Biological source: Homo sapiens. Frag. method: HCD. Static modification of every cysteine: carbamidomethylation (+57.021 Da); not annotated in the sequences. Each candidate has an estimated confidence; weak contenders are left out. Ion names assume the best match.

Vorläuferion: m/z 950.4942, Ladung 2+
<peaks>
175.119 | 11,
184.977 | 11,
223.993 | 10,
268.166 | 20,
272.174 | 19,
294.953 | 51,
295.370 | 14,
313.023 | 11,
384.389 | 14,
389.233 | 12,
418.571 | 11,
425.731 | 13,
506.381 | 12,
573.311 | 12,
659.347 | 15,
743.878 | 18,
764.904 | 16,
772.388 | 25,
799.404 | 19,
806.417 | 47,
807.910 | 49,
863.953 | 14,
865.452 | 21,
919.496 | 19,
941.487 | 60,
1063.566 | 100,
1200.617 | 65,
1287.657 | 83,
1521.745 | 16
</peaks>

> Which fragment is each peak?
175.119 -> y1 +R | 272.174 -> y2 +P | 659.347 -> y7 | 806.417 -> y8 +F | 919.496 -> y9 +I | 1063.566 -> y11 +GS | 1200.617 -> y12 +H | 1287.657 -> y13 +S | 772.388 -> y16++ +GAQ | 807.910 -> y17++ +A | 743.878 -> b16++ | 799.404 -> y17-NH3++ | 268.166 -> b3-H2O | 941.487 -> p-H2O++

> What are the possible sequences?
ATLAGAQSHGSIFSGTAAPR
Confidence in the match: firm, 99%

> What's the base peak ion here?
m/z 1063.566 = y11; the last 11 residues (GSIFSGTAAPR), charge 1+.